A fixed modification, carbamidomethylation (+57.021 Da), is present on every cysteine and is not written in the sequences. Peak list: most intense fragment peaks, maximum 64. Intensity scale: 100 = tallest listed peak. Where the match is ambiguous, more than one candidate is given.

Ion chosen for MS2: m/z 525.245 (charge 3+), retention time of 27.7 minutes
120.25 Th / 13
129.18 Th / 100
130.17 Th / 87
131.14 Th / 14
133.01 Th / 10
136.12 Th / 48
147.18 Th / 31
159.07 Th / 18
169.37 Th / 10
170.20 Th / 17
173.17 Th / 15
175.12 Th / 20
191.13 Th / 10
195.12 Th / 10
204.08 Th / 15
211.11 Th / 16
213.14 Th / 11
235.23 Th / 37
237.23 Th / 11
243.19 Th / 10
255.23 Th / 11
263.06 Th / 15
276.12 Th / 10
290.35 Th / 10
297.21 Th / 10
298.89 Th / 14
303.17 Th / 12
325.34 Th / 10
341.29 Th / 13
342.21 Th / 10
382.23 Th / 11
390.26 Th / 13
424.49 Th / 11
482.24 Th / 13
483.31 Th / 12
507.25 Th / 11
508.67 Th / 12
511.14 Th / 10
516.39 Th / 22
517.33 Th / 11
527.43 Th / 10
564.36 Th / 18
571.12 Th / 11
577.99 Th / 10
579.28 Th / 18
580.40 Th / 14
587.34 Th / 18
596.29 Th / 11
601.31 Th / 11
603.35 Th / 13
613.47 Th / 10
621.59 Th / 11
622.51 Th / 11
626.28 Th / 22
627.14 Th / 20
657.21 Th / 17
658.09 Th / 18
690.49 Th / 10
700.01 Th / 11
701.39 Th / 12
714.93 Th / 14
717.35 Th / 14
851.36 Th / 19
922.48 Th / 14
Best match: AGQM[+15.9949]M[+15.9949]TASPSPGPGPR
Match confidence: about even
Measured neutral mass: 1572.713 Da
Marked peaks:
175.12	y1
851.36	y9
922.48	y10
129.18	b2

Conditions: The sample originates from Homo sapiens. Recorded for this sample: material: cerebrospinal fluid; time: first demyelinating attack. Digestion protease: trypsin. Run on Orbitrap Fusion. Fragments were measured at unit resolution, so match them within 0.5 m/z.